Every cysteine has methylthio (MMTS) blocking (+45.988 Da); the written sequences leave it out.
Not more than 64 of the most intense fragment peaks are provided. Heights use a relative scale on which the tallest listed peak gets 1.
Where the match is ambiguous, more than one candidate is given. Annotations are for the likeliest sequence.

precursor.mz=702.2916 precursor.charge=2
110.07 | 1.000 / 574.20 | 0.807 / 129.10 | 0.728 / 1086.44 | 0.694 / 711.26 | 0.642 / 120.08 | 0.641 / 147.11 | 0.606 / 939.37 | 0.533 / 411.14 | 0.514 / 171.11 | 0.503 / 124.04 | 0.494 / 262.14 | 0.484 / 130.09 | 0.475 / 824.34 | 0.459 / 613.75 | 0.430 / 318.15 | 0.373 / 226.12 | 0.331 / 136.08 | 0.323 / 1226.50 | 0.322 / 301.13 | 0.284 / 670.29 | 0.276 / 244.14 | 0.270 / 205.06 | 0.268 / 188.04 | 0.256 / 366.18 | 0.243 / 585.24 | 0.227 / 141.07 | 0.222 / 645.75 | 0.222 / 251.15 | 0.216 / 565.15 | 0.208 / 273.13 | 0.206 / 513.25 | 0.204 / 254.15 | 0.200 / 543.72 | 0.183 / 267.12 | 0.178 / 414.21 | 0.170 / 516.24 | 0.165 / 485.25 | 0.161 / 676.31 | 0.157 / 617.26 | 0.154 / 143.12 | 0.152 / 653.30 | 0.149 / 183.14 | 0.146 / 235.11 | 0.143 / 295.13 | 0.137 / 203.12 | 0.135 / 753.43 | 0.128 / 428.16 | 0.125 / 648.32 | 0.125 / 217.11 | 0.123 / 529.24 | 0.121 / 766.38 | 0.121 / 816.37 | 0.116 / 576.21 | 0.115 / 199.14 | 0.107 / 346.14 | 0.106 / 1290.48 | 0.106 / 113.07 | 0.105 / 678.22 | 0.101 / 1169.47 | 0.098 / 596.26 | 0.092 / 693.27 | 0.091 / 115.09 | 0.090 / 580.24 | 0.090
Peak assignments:
147.11,y1
262.14,y2
411.14,y3
574.20,y4
711.26,y5
824.34,y6
939.37,y7
1086.44,y8
543.72,y8^2
1290.48,y10
645.75,y10^2
171.11,b2
318.15,b3
580.24,b5
129.10,y1-H2O
130.09,y1-NH3
1169.47,y9-CH4SO
1226.50,y10-CH4SO
613.75,y10-CH4SO^2
254.15,b3-CH4SO
516.24,b5-CH4SO
766.38,b7-CH4SO
143.12,a2
670.29,p-CH4SO^2
205.06,int(GM(ox))
251.15,int(LH)
273.13,int(HY-CO)
301.13,int(HY)
366.18,int(DLH)
414.21,int(LHY)
513.25,int(FDLH)
529.24,int(DLHY)
565.15,int(HYCD)
110.07,immonium H
136.08,immonium Y
Suggested sequence: LGM(ox)FDLHYCDK
Estimated confidence: 99%
Bond coverage: 10 of 10
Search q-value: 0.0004
Stretches of unproven order: none

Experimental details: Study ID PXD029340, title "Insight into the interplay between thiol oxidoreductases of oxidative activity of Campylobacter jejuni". This one is from Campylobacter jejuni subsp. jejuni 81116. Recorded for this sample: strain: 81116; genome: CP000814; material: cells; extract: periplasmic proteins (osmotic shock, TCA precipitation); medium: BHI with 5% fetal bovine serum; time: 16-18 h; setting: microaerobic, 37 °C. Proteolysis was carried out with trypsin. The mass spectrometer was Q Exactive.